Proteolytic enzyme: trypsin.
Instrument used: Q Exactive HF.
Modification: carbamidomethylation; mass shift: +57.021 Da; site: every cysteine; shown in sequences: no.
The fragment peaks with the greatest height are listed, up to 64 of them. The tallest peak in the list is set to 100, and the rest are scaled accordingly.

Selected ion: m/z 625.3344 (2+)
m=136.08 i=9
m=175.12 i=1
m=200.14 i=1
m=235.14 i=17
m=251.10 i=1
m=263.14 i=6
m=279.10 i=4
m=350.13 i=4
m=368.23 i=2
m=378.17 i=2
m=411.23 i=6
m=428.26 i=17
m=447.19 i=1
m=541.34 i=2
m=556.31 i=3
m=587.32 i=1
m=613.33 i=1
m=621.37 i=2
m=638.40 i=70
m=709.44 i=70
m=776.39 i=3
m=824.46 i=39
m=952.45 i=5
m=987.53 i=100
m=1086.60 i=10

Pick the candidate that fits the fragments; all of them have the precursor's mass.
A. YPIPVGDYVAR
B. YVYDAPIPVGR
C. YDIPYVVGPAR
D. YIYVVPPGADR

B. Match counts for b and y ions: 2 for A, 9 for B, 3 for C and 2 for D.

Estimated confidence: 0.99
Marked peaks:
* 136.08 = imm(Y)
* 175.12 = y(1)
* 235.14 = a(2)
* 251.10 = int YD-CO
* 263.14 = b(2)
* 279.10 = int YD
* 350.13 = int YDA
* 378.17 = int VYD
* 411.23 = y(4)-NH3
* 428.26 = y(4)
* 447.19 = int YDAP
* 541.34 = y(5)
* 621.37 = y(6)-NH3
* 638.40 = y(6)
* 709.44 = y(7)
* 824.46 = y(8)
* 987.53 = y(9)
* 1086.60 = y(10)